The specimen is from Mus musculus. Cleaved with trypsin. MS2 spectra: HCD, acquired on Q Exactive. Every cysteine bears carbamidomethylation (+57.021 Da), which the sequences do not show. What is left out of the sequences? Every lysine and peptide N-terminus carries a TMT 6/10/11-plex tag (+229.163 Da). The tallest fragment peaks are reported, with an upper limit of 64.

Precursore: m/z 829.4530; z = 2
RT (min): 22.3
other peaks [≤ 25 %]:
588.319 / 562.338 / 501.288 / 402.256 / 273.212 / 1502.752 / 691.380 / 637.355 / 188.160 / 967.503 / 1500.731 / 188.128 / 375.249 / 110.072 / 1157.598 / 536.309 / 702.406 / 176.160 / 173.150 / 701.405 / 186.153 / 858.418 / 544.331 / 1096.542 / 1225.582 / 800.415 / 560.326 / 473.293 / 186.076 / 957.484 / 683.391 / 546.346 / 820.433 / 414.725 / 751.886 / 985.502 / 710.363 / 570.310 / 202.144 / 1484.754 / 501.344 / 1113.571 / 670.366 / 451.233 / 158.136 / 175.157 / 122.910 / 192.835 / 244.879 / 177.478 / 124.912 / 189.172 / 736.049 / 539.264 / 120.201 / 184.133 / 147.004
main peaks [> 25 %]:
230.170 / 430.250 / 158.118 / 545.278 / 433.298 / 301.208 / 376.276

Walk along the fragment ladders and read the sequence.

The precursor appears at m/z 829.4530 with charge 2+; its neutral mass is 1656.891 Da.

y ladder as read from the C-terminus, with water plus a proton (19.018) as the base:
y1 376.276: +357.258 = K(+229.16)
y2 433.298: +57.022 = G
y3 562.338: +129.040 = E
y4 691.380: +129.042 = E
y6 957.484: +266.104 = a mass that would fit E + H
y8 1157.598: +200.114 = a mass that would fit L/I + S, or T + V
Last y ion to whole peptide (MH+): 500.30 = a mass that would fit D + R, after taking off the terminal +229.16

b ladder, read from the N-terminal end, beginning with a proton (1.007):
b1 301.208: +300.201 = A with the terminal +229.16
b2 430.250: +129.042 = E
b3 501.288: +71.038 = A
b4 588.319: +87.031 = S
b5 701.405: +113.086 = L/I
b7 967.503: +266.098 = a mass that would fit E + H
b8 1096.542: +129.039 = E
b9 1225.582: +129.040 = E
What remains between the final b ion and the whole peptide (MH+, less water)? 414.31 = residues left unassigned

So far the sequence reads AEASL{266.098}EEGK, with masses in place of the unread parts. L stands for leucine or isoleucine, which have the same mass.

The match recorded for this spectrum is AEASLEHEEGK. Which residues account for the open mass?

The gap of 266.098 is EH, calculated 266.102.
Its calculated mass is 1656.872 Da, and the precursor gives 1656.891.

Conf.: 90%
Peak assignments:
imm(H): 110.072
intact tag: 230.170
a1: 273.212
b1: 301.208
y1: 376.276
a2: 402.256
y5++: 414.725
b2: 430.250
y2: 433.298
a3: 473.293
b3: 501.288
y3-H2O: 544.331
a4: 560.326
y3: 562.338
b4-H2O: 570.310
b4: 588.319
b5-H2O: 683.391
y4: 691.380
b5: 701.405
precursor-H2O++: 820.433
y6: 957.484
b7: 967.503
b8: 1096.542
y8: 1157.598
b9: 1225.582